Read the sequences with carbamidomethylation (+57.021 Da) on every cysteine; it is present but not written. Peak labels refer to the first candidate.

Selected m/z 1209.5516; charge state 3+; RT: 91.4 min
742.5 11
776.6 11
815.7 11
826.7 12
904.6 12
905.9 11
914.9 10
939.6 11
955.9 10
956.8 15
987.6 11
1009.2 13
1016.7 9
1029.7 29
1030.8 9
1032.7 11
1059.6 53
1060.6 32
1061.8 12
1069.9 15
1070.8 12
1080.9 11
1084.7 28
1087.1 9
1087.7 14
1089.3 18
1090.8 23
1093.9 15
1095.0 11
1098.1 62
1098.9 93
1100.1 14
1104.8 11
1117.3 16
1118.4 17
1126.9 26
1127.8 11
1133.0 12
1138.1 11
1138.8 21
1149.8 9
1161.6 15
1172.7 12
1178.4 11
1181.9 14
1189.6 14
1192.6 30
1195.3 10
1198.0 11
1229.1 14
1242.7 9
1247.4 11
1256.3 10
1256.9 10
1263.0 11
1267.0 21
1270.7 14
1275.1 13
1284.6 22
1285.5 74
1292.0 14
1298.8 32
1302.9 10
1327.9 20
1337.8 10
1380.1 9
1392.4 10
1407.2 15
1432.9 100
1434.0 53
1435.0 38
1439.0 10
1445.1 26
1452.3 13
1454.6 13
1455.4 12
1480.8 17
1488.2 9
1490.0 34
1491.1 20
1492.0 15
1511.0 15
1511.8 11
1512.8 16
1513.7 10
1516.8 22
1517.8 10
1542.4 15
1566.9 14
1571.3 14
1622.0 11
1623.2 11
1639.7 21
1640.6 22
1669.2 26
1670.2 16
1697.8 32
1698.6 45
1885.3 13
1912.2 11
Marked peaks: none made
Putative IDs: no peptide assigned
Observed mass: 3625.633 Da

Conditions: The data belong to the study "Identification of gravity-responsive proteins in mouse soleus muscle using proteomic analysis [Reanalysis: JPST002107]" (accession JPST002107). Taxon: Mus musculus. Conditions of this sample: strain: C57BL/6J; material: soleus muscle; treatment: hypergravity. Digestion protease: trypsin. Instrument of acquisition: LTQ Orbitrap Elite. MS2 resolution: low (0.5 m/z tolerance).